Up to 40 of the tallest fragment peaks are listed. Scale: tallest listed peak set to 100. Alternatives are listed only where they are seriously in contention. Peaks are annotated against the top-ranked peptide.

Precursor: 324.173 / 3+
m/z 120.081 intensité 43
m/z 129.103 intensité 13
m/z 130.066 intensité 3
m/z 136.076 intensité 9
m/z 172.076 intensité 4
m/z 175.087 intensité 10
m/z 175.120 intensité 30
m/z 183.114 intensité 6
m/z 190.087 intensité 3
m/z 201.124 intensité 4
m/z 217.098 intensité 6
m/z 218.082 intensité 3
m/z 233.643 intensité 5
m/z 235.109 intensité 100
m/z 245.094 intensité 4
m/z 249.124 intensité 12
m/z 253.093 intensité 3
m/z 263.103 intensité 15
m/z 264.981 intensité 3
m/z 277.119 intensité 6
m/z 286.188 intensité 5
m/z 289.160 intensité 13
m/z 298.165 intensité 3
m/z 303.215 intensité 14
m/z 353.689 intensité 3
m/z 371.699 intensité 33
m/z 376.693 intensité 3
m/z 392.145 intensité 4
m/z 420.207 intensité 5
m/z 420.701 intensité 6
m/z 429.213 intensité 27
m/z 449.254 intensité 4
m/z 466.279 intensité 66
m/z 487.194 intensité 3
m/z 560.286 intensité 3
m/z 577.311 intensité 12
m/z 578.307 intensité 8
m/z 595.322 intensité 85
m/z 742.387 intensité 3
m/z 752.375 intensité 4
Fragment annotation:
120.081 → imm(F)
136.076 → imm(Y)
175.120 → y1
201.124 → a2
233.643 → y3++
235.109 → internal DF-CO
249.124 → internal FE-CO
263.103 → internal DF
277.119 → internal FE
286.188 → y2-NH3
289.160 → y4-H2O++
298.165 → y4++
303.215 → y2
371.699 → y5++
392.145 → internal DFE
420.207 → y6-H2O++
420.701 → y6-NH3++
429.213 → y6++
449.254 → y3-NH3
466.279 → y3
577.311 → y4-H2O
595.322 → y4
742.387 → y5
Putative peptide: LDFEYKR (prob. 0.99)
Calculated monoisotopic mass: 969.4920 Da
Protein: Protein Hook homolog 3 (HOOK3, Q86VS8)
Protein positions: 392-398
Taxon: Homo sapiens
Observed mass: 969.497 Da
Stretches of unproven order: none

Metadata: This sample is of Homo sapiens origin. The protease here was trypsin. The spectra were recorded with HCD fragmentation.